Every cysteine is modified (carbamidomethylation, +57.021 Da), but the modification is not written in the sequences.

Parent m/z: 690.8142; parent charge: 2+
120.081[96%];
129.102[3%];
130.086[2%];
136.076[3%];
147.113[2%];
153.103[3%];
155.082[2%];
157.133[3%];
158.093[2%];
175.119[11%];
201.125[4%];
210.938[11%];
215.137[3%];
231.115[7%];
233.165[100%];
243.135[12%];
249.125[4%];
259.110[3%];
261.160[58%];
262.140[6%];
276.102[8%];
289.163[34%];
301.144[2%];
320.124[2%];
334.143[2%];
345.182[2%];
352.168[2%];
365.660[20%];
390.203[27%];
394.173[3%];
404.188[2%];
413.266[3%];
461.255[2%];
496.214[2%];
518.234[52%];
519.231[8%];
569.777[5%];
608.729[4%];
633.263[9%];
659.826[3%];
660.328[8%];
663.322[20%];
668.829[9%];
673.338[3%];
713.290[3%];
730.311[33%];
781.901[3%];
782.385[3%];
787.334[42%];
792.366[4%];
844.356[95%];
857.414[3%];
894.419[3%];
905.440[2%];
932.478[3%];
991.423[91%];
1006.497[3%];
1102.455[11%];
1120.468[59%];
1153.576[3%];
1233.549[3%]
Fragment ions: 175.119 [y1 +R]; 289.163 [y3 +GG]; 404.188 [y4 +D]; 518.234 [y6 +GG]; 633.263 [y7 +D]; 730.311 [y8 +P]; 365.660 [y8++]; 787.334 [y9 +G]; 394.173 [y9++]; 844.356 [y10 +G]; 991.423 [y11 +F]; 496.214 [y11++]; 1120.468 [y12 +E]; 1233.549 [y13 +L]; 261.160 [b2 +FL]; 390.203 [b3 +E]; 158.093 [y1-NH3]; 713.290 [y8-NH3]; 1102.455 [y12-H2O]; 233.165 [a2]; 155.082 [GP internal]; 215.137 [LE-CO internal]; 243.135 [LE internal]; 334.143 [EFG internal]; 120.081 [imm. F]
Rank 1: FLEFGGPDGGDGGR
Match probability: 0.99
Alternative assignments: none found
Modifications: none
Formula: C60H85N17O21
Calculated mass: 1379.6106 Da
Error: +2.4 ppm
Bond coverage: 11 of 13
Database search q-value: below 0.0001
Protein match: GTPase Obg (obg, Q57B45)
Residues: 28-41
Neutral mass: 1379.614 Da
Order taken from the database: none

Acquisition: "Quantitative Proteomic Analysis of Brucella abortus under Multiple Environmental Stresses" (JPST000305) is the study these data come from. The sample originates from Brucella abortus. Experimental condition: strain: 104-M; material: cells. The sample was digested using trypsin. Recorded on Q Exactive.